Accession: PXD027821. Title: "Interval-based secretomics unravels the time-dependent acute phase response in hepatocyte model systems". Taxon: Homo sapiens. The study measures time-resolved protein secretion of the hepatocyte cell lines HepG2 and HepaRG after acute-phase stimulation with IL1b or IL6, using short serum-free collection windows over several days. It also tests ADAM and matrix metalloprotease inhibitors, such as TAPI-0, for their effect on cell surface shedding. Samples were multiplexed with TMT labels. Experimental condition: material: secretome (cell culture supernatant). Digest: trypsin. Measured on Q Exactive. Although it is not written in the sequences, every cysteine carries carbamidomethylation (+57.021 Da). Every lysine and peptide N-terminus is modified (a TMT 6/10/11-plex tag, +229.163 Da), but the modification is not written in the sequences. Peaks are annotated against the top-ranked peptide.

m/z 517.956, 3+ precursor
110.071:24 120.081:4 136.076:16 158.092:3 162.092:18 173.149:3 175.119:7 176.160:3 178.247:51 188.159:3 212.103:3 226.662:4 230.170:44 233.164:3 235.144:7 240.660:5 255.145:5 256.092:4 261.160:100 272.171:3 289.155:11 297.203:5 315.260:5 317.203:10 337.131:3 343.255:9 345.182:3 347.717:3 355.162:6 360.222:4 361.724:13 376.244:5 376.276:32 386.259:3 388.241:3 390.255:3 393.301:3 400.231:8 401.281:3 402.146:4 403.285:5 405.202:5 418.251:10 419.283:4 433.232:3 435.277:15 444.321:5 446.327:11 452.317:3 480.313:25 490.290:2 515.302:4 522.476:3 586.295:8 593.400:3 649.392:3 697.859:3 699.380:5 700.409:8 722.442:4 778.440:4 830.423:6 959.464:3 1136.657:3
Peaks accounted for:
m/z 175.119: y1 +R
m/z 272.171: y2 +P
m/z 400.231: y3 +Q
m/z 586.295: y5 +AD
m/z 699.380: y6 +L
m/z 830.423: y7 +M
m/z 959.464: y8 +E
m/z 343.255: b1 +L
m/z 480.313: b2 +H
m/z 240.660: b2++
m/z 593.400: b3 +L
m/z 297.203: b3++
m/z 722.442: b4 +E
m/z 361.724: b4++
m/z 158.092: y1-NH3
m/z 255.145: y2-NH3
m/z 315.260: a1
m/z 452.317: a2
m/z 110.071: imm H
m/z 230.170: whole tag
ID: LHLEMLADQPR (prob. 99%)
Elemental formula: C65[13C]4H115N18[15N]O19S
Calculated mass: 1550.8442 Da
Share of listed intensity explained: 32%
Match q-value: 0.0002
Protein match: Protein arginine N-methyltransferase 2 (PRMT2, P55345)
Position in protein: 111-121
Observed mass: 1550.846 Da
Residues whose order the peaks leave open: A7-D8